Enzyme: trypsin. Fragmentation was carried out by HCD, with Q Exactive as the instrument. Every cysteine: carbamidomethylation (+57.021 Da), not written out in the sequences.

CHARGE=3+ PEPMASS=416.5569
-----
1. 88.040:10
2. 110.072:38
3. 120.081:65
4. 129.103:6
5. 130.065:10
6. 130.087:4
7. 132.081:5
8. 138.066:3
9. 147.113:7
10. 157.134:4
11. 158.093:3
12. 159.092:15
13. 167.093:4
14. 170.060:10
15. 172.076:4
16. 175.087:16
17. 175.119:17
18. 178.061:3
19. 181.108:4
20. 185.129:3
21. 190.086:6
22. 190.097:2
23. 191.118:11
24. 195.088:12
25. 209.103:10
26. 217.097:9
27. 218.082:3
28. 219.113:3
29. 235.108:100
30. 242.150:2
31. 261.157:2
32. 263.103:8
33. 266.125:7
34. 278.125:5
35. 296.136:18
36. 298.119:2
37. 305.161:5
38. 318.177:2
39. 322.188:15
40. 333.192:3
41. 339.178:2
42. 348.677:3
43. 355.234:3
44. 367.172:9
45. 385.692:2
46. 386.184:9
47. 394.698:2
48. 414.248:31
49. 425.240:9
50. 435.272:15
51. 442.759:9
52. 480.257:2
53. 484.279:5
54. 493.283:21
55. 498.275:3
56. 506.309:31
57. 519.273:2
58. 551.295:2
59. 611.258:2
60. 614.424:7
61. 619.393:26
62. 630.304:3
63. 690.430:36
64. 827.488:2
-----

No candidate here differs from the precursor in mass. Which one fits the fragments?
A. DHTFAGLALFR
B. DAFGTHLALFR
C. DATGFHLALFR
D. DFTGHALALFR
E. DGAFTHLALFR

The answer is D, DFTGHALALFR. In terms of matched b and y ions, the counts are 5 for A, 5 for B, 5 for C, 11 for D and 5 for E.

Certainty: high, 99%
Ion assignments: {"88.040": "a1", "110.072": "immonium H", "120.081": "immonium F", "157.134": "internal AL-CO", "158.093": "y1-NH3", "167.093": "internal GH-CO", "175.119": "y1", "181.108": "internal HA-CO", "185.129": "internal AL", "195.088": "internal GH", "209.103": "internal HA", "235.108": "a2", "263.103": "b2", "266.125": "internal GHA", "278.125": "internal TGH-H2O", "296.136": "internal TGH", "305.161": "y2-NH3", "322.188": "y2", "367.172": "internal TGHA", "414.248": "y7 2+", "435.272": "y3", "442.759": "y8 2+", "484.279": "y9-H2O 2+", "493.283": "y9 2+", "506.309": "y4", "611.258": "b6-H2O", "619.393": "y5", "690.430": "y6", "827.488": "y7"}